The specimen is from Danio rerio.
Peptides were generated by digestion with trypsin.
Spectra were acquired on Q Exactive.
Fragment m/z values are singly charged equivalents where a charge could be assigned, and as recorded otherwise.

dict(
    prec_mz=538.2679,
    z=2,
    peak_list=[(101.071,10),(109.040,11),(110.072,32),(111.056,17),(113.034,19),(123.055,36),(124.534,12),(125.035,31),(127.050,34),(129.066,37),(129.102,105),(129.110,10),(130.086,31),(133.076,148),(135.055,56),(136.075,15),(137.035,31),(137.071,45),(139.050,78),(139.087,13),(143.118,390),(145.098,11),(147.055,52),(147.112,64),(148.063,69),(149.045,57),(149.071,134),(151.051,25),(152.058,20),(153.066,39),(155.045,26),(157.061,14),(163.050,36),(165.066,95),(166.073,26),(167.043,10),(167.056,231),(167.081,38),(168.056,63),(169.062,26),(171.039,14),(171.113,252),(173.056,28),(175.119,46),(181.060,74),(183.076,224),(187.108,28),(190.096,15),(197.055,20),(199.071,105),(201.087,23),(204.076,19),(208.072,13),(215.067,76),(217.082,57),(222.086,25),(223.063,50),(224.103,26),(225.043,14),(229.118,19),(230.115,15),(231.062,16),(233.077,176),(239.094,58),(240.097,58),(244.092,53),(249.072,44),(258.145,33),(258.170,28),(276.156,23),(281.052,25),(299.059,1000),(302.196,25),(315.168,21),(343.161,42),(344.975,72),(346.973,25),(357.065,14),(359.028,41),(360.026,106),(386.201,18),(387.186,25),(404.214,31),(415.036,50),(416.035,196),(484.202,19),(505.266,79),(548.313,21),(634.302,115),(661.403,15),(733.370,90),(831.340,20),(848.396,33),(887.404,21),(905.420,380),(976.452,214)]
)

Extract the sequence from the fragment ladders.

With m/z 538.2679 and charge 2+, the precursor has a neutral mass of 1074.521 Da.

From the C-terminus, the y series, with water plus one proton (19.018) as its origin:
y1 147.112: +128.094 = K
y2 276.156: +129.044 = E
y3 404.214: +128.058 = Q
y4 505.266: +101.052 = T
y5 634.302: +129.036 = E
y6 733.370: +99.068 = V
y7 848.396: +115.026 = D
y8 905.420: +57.024 = G
y9 976.452: +71.032 = A
From the last y ion to the intact peptide (MH+): 99.08 = V

b ions, from the N-terminus, starting at a proton (1.007):
b2 171.113: +170.106 = a mass that would fit A + V, or G + L/I
b4 343.161: +172.048 = a mass that would fit D + G

Matched to VAGDVETQEK, 1074.519 Da calc.

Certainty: very high, 99%
Peak identities: 101.071 -> imm. Q; 129.102 -> y1-H2O; 130.086 -> y1-NH3; 143.118 -> a2; 147.112 -> y1; 171.113 -> b2; 244.092 -> internal-AGD; 258.145 -> y2-H2O; 276.156 -> y2; 315.168 -> a4; 343.161 -> b4; 386.201 -> y3-H2O; 387.186 -> y3-NH3; 404.214 -> y3; 505.266 -> y4; 634.302 -> y5; 733.370 -> y6; 848.396 -> y7; 887.404 -> y8-H2O; 905.420 -> y8; 976.452 -> y9